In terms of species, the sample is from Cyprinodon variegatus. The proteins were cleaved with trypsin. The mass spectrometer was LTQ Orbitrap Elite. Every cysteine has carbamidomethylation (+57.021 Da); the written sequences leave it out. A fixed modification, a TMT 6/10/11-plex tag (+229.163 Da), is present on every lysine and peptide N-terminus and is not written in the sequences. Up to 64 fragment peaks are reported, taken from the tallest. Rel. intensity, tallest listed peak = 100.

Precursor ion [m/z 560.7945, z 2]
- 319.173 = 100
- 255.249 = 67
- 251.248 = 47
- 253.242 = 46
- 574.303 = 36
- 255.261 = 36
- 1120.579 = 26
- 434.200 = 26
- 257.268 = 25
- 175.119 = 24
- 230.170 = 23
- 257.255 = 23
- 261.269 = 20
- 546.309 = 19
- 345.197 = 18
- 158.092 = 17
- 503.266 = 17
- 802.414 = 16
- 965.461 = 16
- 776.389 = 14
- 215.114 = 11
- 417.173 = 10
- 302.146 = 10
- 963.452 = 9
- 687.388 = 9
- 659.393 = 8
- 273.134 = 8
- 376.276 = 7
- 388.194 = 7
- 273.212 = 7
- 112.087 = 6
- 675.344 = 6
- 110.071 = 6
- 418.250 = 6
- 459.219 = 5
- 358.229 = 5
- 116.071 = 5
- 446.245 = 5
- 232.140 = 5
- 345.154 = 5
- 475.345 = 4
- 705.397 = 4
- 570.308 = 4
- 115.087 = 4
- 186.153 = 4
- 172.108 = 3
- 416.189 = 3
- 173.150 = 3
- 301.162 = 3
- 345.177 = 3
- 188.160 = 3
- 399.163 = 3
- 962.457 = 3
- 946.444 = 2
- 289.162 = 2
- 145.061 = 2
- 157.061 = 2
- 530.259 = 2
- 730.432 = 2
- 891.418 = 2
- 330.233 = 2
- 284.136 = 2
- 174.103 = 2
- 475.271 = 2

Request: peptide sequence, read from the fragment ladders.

The precursor is at m/z 560.7945, its charge is 2+, and its neutral mass is 1119.574 Da.

The y-ion series, read from the C-terminus, with a start of 19.018 (water plus a proton):
y1 175.119: +156.101 = R
y2 232.140: +57.021 = G
y3 319.173: +87.033 = S
y4 434.200: +115.027 = maybe D
y(n) 675.344: +241.144 = tentatively L/I + Q, order unknown
y(n) 776.389: +101.045 = T
From the end of the y ladder to the whole peptide (MH+): 344.19 = D with the terminal +229.16

From the N-terminus, the b series, with one proton (1.007) as its origin:
b1 345.197: +344.190 = D with the terminal +229.16
b2 446.245: +101.048 = T
b3 503.266: +57.021 = G
b4 574.303: +71.037 = A
b5 687.388: +113.085 = L/I
b6 802.414: +115.026 = maybe D
Interval from the last b ion to the full peptide (MH+ less H2O): 300.16 = a stretch that the mass alone does not identify

The steps fix DTGAL[115.026]SGR, where a mass stands for residues that they leave open. Any L could be I.

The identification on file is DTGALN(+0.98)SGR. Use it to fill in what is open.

115.026 Da is N(+0.98), whose residues add up to 115.027.
The whole peptide comes to 1119.572 Da, against 1119.574 measured.

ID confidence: 0.99
Identified fragments:
112.087 → imm. R-NH3
145.061 → int. SG
158.092 → y1-NH3
175.119 → y1
215.114 → y2-NH3
230.170 → intact tag
232.140 → y2
301.162 → y3-H2O
302.146 → y3-NH3
319.173 → y3
345.197 → b1
416.189 → y4-H2O
417.173 → y4-NH3
418.250 → a2
434.200 → y4
446.245 → b2
475.271 → a3
503.266 → b3
530.259 → y5-NH3
546.309 → a4
574.303 → b4
659.393 → a5
675.344 → y7
687.388 → b5
776.389 → y8
802.414 → b6
1120.579 → precursor